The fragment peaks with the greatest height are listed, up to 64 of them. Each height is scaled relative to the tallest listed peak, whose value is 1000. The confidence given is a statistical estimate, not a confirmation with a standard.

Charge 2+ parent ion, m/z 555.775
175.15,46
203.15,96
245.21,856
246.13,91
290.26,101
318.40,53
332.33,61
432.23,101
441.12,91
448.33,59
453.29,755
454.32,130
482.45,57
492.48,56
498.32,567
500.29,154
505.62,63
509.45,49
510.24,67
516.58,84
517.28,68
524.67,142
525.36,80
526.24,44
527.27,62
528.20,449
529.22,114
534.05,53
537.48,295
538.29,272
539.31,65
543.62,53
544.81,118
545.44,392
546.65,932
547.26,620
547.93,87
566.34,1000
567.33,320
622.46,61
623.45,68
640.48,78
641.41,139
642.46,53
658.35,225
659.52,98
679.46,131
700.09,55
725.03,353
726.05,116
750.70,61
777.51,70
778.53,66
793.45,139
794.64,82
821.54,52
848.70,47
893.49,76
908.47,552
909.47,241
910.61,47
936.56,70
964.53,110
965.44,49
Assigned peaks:
453.29	y3 +YDR
566.34	y4 +I
679.46	y5 +I
793.45	y6 +N
908.47	y7 +D
203.15	b2 +TT
432.23	b4 +DN
658.35	b6 +II
821.54	b7 +Y
936.56	b8 +D
527.27	b5-H2O
640.48	b6-H2O
641.41	b6-NH3
517.28	a5
290.26	y2 or a3
546.65	precursor-H2O^2+
454.32	y3 isotope
567.33	y4 isotope
642.46	b6-NH3 isotope
659.52	b6 isotope
794.64	y6 isotope
909.47	y7 isotope
Candidate sequences:
  TTDNIIYDR | high, 99%
Modifications: none; Matched intensity: 46%; Cleavages seen: 7 of 8; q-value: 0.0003

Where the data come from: The study's record names Bathymodiolus thermophilus and Bathymodiolus azoricus. The sample: material: gill tissue. Proteolysis: trypsin. MS2 resolution: low (0.5 m/z tolerance).